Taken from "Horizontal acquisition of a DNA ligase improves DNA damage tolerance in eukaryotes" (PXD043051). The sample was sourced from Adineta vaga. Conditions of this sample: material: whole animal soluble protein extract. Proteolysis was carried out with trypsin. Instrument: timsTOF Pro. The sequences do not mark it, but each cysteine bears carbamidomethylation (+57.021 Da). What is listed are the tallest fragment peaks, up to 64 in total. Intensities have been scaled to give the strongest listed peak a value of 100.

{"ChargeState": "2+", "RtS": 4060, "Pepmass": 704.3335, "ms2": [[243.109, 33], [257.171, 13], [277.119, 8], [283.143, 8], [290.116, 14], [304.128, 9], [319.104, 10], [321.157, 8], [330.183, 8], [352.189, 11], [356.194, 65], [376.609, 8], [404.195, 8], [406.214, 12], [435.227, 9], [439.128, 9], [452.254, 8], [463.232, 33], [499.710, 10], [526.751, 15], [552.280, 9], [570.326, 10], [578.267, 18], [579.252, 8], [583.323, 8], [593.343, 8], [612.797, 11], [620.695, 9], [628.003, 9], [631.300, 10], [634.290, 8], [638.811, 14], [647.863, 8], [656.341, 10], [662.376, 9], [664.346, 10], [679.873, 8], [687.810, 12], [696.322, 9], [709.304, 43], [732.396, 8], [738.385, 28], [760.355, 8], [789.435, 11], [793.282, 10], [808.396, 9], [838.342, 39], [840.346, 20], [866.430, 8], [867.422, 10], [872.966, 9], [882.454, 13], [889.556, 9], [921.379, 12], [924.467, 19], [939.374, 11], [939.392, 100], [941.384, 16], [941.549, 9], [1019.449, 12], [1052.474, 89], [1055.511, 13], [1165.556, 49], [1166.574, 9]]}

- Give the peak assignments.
  243.109: b2, 356.194: b3, 406.214: y4, 452.254: b4-NH3, 463.232: y5, 526.751: y10^2, 570.326: b5, 578.267: y6, 638.811: y12-NH3^2, 709.304: y7, 838.342: y8, 921.379: y9-H2O, 939.392: y9, 1052.474: y10, 1165.556: y11

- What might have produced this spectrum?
  NQILTEMDGMGAK
Probability: 99%
Next best: none found

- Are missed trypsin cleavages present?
  Zero missed sites.

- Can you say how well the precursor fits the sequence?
  That is an error of -0.7 ppm, since the calculated m/z is 704.3340.